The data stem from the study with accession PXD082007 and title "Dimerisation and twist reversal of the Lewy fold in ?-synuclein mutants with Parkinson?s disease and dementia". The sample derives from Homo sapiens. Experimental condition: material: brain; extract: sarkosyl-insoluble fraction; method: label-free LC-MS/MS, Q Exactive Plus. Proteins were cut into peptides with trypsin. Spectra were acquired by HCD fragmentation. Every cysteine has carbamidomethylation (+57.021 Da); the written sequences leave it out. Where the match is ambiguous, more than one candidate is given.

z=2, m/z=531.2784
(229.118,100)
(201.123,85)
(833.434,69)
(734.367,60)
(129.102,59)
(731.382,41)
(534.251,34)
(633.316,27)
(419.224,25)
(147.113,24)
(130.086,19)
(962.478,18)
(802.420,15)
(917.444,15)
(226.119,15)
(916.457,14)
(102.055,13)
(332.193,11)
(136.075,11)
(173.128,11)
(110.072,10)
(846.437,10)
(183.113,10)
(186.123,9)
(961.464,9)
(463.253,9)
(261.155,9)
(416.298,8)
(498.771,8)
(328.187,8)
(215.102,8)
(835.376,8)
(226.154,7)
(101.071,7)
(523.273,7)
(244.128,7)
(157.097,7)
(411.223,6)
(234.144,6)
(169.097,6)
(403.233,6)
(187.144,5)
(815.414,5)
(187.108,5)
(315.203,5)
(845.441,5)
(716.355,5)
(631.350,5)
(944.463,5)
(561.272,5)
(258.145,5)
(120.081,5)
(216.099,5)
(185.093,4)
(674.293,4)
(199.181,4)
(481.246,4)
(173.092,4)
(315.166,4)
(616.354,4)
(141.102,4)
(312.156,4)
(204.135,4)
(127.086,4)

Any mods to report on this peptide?
Nope.

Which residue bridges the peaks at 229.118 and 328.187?
Delta = 99.069; match: valine (V) (residue mass 99.068).

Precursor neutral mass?
1060.542 Da. Working: subtract the proton mass 1.00728 from the m/z, then multiply by 2.

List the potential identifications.
VEVTVDGQSK
Estimated probability: 0.99

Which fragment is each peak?
229.118 (b2), 201.123 (a2), 833.434 (y8), 734.367 (y7), 129.102 (y1-H2O), 534.251 (y5), 633.316 (y6), 419.224 (y4), 147.113 (y1), 130.086 (y1-NH3), 962.478 (y9), 102.055 (imm E), 328.187 (b3), 215.102 (int VD), 101.071 (imm Q), 411.223 (b4-H2O), 234.144 (y2), 187.108 (int VD-CO), 716.355 (y7-H2O), 944.463 (y9-H2O), 216.099 (int QS)

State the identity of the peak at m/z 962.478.
What appears at m/z 962.478 is y9, namely the last 9 residues (EVTVDGQSK), charge 1+.